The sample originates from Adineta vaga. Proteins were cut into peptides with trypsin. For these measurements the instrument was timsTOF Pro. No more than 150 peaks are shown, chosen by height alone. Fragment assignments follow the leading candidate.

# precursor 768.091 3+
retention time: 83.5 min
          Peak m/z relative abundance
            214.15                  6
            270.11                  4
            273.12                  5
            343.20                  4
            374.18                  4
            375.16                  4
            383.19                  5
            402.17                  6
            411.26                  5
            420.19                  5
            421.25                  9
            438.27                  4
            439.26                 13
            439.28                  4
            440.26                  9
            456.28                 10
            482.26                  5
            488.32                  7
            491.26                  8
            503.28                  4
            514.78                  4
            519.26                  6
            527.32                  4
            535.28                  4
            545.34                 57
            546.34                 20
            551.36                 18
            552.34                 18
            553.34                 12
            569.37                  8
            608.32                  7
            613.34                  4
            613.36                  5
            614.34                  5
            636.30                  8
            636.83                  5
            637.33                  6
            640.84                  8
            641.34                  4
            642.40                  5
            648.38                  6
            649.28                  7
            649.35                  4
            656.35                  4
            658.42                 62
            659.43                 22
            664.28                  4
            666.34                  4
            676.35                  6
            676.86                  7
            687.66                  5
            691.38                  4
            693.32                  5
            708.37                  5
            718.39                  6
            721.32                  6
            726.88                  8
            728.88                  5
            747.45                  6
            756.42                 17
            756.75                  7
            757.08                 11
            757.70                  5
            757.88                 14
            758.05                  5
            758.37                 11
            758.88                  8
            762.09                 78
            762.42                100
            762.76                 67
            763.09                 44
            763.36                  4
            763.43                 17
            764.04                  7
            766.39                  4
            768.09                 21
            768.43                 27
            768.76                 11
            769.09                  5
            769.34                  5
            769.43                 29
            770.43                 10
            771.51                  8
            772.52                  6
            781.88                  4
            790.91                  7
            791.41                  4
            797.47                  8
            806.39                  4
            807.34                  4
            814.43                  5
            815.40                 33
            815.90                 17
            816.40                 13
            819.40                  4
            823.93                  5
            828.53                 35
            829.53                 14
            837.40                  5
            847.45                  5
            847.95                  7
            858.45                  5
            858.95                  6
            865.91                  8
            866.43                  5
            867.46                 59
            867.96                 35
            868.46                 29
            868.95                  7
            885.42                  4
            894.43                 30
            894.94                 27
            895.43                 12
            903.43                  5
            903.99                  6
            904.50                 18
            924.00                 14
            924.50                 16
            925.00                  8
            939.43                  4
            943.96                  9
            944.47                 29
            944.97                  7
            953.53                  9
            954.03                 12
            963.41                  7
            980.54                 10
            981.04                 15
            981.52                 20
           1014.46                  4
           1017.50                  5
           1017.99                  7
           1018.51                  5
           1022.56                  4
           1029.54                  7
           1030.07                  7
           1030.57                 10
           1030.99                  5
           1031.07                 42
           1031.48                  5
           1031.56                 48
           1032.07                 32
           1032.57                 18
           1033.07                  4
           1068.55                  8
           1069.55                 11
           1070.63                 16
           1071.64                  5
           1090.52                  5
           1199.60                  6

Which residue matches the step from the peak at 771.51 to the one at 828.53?
Gap 57.02: glycine (G), residue mass 57.02.

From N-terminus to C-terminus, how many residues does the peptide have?
Residues: 21.

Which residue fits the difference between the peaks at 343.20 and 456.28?
The residue matching the gap of 113.08 is leucine or isoleucine (L/I), residue mass 113.08.

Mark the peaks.
y4 488.32
y5 545.34
y6 658.42
y7 771.51
y8 828.53
y11 1070.63
y16++ 867.46
y17++ 924.00
y18++ 980.54
y19++ 1031.07
b3 343.20
b4 456.28
b5 569.37
b14++ 766.39
y16-H2O++ 858.45
y16-NH3++ 858.95
y19-NH3++ 1022.56
b4-H2O 438.27
b4-NH3 439.26
b5-H2O 551.36
b5-NH3 552.34
b9-NH3 1029.54
b9-H2O++ 514.78
b10-NH3++ 608.32
b11-NH3++ 636.83
b13-H2O++ 728.88
b14-NH3++ 757.88
b15-NH3++ 814.43
a2 214.15
parent-H2O+++ 762.09
parent+++ 768.09
int. PHENW 664.28
y5 isotope 546.34
b5-NH3 isotope 553.34
b11-NH3++ isotope 637.33
y6 isotope 659.43
b14-NH3++ isotope 758.37
b14-NH3++ 2nd isotope 758.88
parent-H2O+++ isotope 762.42
parent-H2O+++ 2nd isotope 762.76
parent-H2O+++ 3rd isotope 763.09
y7 isotope 772.52
y8 isotope 829.53
y16++ isotope 867.96
y16++ 2nd isotope 868.46
y17++ isotope 924.50
y17++ 2nd isotope 925.00
y18++ isotope 981.04
y19++ isotope 1031.56
y19++ 2nd isotope 1032.07
y19++ 3rd isotope 1032.57
y11 isotope 1071.64

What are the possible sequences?
QLTLIPHENWGGQGLLGLSIR
Posterior probability: 0.99
Runners-up: none

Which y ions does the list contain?
y4, y5, y6, y7, y8, y11, y16, y17, y18 and y19.